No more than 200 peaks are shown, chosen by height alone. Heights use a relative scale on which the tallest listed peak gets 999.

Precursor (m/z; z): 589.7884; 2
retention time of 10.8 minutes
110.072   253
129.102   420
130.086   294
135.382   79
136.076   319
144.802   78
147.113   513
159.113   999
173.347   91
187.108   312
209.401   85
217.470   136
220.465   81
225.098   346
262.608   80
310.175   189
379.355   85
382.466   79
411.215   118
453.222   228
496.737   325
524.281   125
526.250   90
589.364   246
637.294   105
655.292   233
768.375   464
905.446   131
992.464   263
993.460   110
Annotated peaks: 147.113 (y1) | 310.175 (y2) | 526.250 (y4) | 655.292 (y5) | 768.375 (y6) | 453.222 (y7 2+) | 992.464 (y8) | 496.737 (y8 2+) | 187.108 (b2) | 524.281 (b5) | 129.102 (y1-H2O) | 130.086 (y1-NH3) | 159.113 (a2) | 225.098 (internal SH) | 110.072 (immonium H) | 136.076 (immonium Y) | 993.460 (y8 iso1)
Rank 1: SVSHLEDTYK, near certain, 99%
Molecular formula: C51H79N13O19; Calculated monoisotopic mass: 1177.5615 Da; Precursor mass error: +0.6 ppm; Matched intensity: 80%; Protein match: Rab-GAP TBC domain-containing protein (H312_00421, A0A059F587); Taxon: Anncaliia algerae; Observed mass: 1177.562 Da

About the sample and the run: The sample was obtained from Anncaliia algerae. Sample conditions: material: purified polar tubes from germinated spores; extract: sequential extract: 2.5% SDS, then 2.5% SDS with 100 mM DTT. Proteins were proteolysed with trypsin. How were the spectra acquired? On Q Exactive HF, using HCD.